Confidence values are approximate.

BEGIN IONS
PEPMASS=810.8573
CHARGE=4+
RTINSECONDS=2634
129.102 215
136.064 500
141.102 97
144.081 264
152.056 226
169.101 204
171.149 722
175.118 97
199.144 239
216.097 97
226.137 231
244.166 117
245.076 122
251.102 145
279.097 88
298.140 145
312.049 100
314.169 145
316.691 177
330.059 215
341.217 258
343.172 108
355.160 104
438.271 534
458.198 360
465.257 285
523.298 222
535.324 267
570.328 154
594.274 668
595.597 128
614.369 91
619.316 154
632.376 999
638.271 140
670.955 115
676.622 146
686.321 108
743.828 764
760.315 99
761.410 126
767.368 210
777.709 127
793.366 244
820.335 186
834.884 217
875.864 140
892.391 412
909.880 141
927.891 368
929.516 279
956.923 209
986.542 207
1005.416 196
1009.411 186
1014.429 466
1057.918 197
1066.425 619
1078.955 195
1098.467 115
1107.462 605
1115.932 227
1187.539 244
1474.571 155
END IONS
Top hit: RADDFPVRDDPSDVT[Phospho]DEDEGPAEPPPPPK
Match probability: 99%
Other contenders: none
PTMs: phosphorylation on T15; Precursor mass error: +2.1 ppm; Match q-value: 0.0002; Observed mass: 3239.400 Da
Identified fragments: 129.10: y1-H2O; 244.17: y2; 245.08: DE internal; 298.14: PAE internal; 316.69: y6²⁺; 341.22: y3; 343.17: b3; 355.16: EGPA internal; 438.27: y4; 458.20: b4; 465.26: y9²⁺; 535.32: y5; 594.27: b10²⁺; 632.38: y6; 686.32: b12²⁺; 743.83: b13²⁺; 761.41: y7; 793.37: b14²⁺; 834.88: b15-H3PO4²⁺; 892.39: b16-H3PO4²⁺; 929.52: y9; 956.92: b17-H3PO4²⁺; 1014.43: b18-H3PO4²⁺; 1078.96: b19-H3PO4²⁺; 1107.46: b20-H3PO4²⁺; 1187.54: b10

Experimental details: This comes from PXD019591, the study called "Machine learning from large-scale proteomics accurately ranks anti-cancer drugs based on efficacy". Biological source: Homo sapiens. Conditions of this sample: material: cancer cell line. The enzyme used for digestion was trypsin. Source instrument: Q Exactive Plus.